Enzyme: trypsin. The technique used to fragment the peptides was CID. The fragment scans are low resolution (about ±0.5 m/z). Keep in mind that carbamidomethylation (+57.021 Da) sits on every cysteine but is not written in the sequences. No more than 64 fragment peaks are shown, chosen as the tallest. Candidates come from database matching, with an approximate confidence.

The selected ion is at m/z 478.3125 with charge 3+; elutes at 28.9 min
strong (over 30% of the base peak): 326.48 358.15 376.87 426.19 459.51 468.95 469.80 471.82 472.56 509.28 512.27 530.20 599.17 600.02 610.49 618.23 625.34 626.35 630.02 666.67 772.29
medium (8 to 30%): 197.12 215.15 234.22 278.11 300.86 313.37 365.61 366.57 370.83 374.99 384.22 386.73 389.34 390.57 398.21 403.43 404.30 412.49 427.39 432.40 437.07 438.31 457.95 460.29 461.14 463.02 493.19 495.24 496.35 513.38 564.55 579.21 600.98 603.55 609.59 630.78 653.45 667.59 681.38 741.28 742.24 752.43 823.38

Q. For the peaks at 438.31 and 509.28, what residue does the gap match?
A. Subtraction gives 70.97, which matches the residue mass of alanine (A) (71.04).

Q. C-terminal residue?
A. Lysine, written K.

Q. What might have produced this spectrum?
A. VK[Label:13C(6)]K[Label:13C(6)]LEAAATALATK[Label:13C(6)] [0.98]

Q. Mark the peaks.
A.
p-H2O(3+)	472.56
y6 or b5	610.49
y5	509.28
y8(2+) or b7(2+)	376.87
b9(2+)	463.02
y4	438.31
y7 or b6	681.38
b2	234.22
y9(2+) or b8(2+)	412.49
b8-H2O(2+) or y9-H2O(2+)	403.43
y8 or b7	752.43
y9 or b8	823.38

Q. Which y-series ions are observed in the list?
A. y4 and y5.